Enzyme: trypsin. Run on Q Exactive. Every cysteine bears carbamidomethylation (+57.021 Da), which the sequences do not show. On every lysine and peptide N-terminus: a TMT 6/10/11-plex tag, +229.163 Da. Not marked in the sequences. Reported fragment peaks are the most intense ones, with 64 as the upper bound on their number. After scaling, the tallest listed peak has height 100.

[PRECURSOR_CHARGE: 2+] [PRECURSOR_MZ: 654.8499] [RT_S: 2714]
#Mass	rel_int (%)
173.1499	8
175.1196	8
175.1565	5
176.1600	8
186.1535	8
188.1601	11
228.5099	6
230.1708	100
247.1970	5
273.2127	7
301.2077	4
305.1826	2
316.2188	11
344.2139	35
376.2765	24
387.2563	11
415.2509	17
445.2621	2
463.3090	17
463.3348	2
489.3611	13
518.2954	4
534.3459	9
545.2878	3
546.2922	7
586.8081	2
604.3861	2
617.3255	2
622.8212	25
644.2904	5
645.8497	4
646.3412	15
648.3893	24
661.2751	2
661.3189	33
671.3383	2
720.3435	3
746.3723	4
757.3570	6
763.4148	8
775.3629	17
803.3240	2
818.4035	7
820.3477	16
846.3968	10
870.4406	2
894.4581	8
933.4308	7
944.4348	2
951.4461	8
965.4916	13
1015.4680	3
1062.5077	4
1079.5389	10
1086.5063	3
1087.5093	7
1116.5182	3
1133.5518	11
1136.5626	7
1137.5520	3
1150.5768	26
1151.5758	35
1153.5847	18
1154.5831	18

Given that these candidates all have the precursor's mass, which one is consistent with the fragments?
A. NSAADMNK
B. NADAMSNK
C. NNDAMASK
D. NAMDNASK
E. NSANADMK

D; NAMDNASK. Matched ions (b and y): 4 for A, 6 for B, 8 for C, 14 for D and 4 for E.

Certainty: firm, 99%
Peak assignments: 376.2765: y1+, 463.3090: y2+, 534.3459: y3+, 648.3893: y4+, 763.4148: y5+, 894.4581: y6+, 965.4916: y7+, 344.2139: b1+, 415.2509: b2+, 546.2922: b3+, 661.3189: b4+, 775.3629: b5+, 846.3968: b6+, 933.4308: b7+, 644.2904: b4-NH3+, 757.3570: b5-H2O+, 316.2188: a1+, 387.2563: a2+, 518.2954: a3+, 818.4035: a6+, 645.8497: prec-H2O++, 646.3412: prec-NH3++, 230.1708: whole tag